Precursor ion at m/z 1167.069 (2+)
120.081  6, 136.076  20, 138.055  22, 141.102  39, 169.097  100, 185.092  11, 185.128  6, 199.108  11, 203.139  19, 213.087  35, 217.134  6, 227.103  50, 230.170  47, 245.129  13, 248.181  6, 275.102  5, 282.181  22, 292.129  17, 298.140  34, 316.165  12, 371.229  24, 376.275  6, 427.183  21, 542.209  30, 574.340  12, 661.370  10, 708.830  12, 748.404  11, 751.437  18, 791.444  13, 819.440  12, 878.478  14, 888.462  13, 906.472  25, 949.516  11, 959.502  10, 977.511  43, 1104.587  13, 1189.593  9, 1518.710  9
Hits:
1. TDK[TMT6plex]SSASAPDVDDPEAFPALA (0.99)
Elemental formula: C98[13C]4H158N23[15N]O38; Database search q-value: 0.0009; Protein: SERPINE1 mRNA-binding protein 1 (Serbp1, Q9CY58); Protein positions: 387-407; Organism: Mus musculus; Measured neutral mass: 2332.123 Da; Order not fixed by the main ion series: T1-K3, P9-D10, V11-D13, P14-F17, P18-A19, L20-A21
Fragment matches:
* 120.081 = Imm-F
* 185.128 = y(2)-H2O
* 203.139 = y(2)
* 230.170 = tag ion
* 282.181 = internal PAL
* 298.140 = internal PEA
* 316.165 = internal AFP
* 371.229 = y(4)
* 427.183 = internal PDVD
* 542.209 = internal PDVDD
* 574.340 = b(3)
* 661.370 = b(4)
* 748.404 = b(5)
* 791.444 = a(6)
* 819.440 = b(6)
* 878.478 = a(7)
* 888.462 = b(7)-H2O
* 906.472 = b(7)
* 949.516 = a(8)
* 959.502 = b(8)-H2O
* 977.511 = b(8)
* 1189.593 = b(10)
* 1518.710 = b(13)

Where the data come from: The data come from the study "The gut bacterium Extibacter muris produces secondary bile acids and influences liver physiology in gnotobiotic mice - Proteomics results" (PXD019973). Sample source (organism): Mus musculus. Recorded for this sample: material: liver. Cleaved with trypsin. Which instrument? Q Exactive HF.